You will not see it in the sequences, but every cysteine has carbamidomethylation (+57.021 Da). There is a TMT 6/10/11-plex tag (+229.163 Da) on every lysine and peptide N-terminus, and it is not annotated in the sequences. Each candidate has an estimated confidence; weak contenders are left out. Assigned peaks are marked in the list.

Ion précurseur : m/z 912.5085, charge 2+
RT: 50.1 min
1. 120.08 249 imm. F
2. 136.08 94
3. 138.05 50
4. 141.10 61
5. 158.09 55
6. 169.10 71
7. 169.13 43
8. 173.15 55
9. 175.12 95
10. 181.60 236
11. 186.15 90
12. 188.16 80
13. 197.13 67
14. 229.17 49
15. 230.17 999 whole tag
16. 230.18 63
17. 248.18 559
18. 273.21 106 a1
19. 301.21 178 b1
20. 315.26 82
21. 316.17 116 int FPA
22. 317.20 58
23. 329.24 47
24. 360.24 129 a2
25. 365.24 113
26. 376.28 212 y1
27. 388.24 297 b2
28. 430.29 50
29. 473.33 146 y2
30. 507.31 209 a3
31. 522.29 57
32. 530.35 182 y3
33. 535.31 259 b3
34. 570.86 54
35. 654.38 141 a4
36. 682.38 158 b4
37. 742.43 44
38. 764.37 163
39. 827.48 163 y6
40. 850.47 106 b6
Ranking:
1) ASFFPAFPAEGPK [0.99]
PTMs: only the fixed ones | Molecular formula: C83[13C]8H132N16[15N]2O21 | Explained intensity: 61% | Bond coverage: 9 of 12 | Taxon: Rattus norvegicus | Neutral mass: 1823.002 Da

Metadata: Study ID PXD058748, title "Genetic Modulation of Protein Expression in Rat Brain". Source species: Rattus norvegicus. The sample: material: whole brain. Proteins were cut into peptides with trypsin. Recorded with HCD fragmentation (instrument: Orbitrap Fusion).